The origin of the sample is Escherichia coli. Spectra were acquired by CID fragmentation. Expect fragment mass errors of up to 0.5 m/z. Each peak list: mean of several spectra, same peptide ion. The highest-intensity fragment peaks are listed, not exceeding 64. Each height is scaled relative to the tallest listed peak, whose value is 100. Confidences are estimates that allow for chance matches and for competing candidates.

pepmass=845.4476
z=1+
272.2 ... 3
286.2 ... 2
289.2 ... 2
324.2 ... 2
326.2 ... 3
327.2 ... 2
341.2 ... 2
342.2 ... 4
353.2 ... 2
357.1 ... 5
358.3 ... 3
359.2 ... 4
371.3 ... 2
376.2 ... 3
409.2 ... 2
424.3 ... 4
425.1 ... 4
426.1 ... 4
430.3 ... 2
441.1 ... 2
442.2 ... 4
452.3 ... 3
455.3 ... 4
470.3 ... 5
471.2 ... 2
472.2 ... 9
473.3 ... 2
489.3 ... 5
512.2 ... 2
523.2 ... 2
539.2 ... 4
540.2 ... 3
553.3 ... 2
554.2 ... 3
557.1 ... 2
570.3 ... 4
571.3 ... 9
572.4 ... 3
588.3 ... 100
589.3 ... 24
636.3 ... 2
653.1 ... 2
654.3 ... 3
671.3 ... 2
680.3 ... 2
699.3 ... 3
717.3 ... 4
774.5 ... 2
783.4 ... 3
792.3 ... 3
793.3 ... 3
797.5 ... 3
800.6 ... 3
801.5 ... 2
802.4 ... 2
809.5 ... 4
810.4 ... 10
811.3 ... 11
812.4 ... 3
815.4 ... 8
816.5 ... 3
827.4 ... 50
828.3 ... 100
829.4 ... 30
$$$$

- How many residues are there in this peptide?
  It contains 8 residues.

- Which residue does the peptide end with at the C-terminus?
  Arginine, i.e. R.

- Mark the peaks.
  y4-NH3 472.2, y4-NH3 iso1 473.3, y5-NH3 571.3, y5-NH3 iso1 572.4, y5 588.3, y5 iso1 589.3, precursor-H2O 827.4, precursor-NH3 828.3

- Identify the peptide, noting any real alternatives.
  AGEVLSNR
Probability: 0.99
Also possible: n/a